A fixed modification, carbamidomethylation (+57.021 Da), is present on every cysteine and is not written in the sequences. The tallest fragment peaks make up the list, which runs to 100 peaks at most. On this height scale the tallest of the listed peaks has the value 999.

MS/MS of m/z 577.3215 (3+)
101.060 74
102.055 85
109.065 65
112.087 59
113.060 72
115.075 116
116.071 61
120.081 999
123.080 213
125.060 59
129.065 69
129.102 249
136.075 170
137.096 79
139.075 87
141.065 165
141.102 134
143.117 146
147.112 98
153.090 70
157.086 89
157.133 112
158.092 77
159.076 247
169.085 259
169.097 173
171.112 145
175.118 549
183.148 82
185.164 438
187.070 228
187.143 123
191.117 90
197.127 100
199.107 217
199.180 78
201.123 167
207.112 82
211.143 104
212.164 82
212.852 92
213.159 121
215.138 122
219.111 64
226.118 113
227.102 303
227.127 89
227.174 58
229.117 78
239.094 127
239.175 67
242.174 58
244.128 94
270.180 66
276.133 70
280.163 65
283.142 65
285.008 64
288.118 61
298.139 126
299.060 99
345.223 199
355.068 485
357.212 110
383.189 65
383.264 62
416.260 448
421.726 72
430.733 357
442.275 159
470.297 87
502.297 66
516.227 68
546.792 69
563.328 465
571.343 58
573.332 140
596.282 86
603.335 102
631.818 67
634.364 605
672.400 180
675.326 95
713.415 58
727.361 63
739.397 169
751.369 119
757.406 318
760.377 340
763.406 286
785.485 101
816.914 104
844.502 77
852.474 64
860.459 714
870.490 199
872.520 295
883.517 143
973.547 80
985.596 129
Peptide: GETLDKLLPEAFAVAR
Posterior probability: 99%
Other possibilities: none found
Mods: none; Calculated mass: 1728.9410 Da; Precursor mass error: +0.9 ppm; Share of listed intensity explained: 55%; Bond coverage: 11 of 15; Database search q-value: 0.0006; Order not shown by the fragments: G1-E2, L4-D5, K6-L7, V14-A15
Interpreted peaks:
120.081  imm F
860.459  y8
634.364  y6
175.118  y1
563.328  y5
416.260  y4
430.733  y8^2
757.406  b7
227.102  PE internal
763.406  y7
159.076  a2
187.070  b2
199.107  PE-CO internal
345.223  y3
870.490  b8
739.397  b7-H2O
201.123  LD-CO internal
143.117  AV-CO internal
171.112  AV internal
298.139  PEA internal
187.143  TL-CO internal
215.138  TL internal
357.212  LDK internal
211.143  LP internal
197.127  TL-H2O internal
244.128  DK internal
191.117  AF-CO internal
470.297  LDKL internal
102.055  imm E
183.148  LP-CO internal
973.547  y9
229.117  LD internal
199.180  LL-CO internal
158.092  y1-NH3
421.726  y8-H2O^2
516.227  b5
383.189  b4-H2O
852.474  b8-H2O
219.111  AF internal
288.118  b3
112.087  imm R-NH3
227.174  LL internal

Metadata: Digestion: trypsin. Data acquired on Q Exactive HF.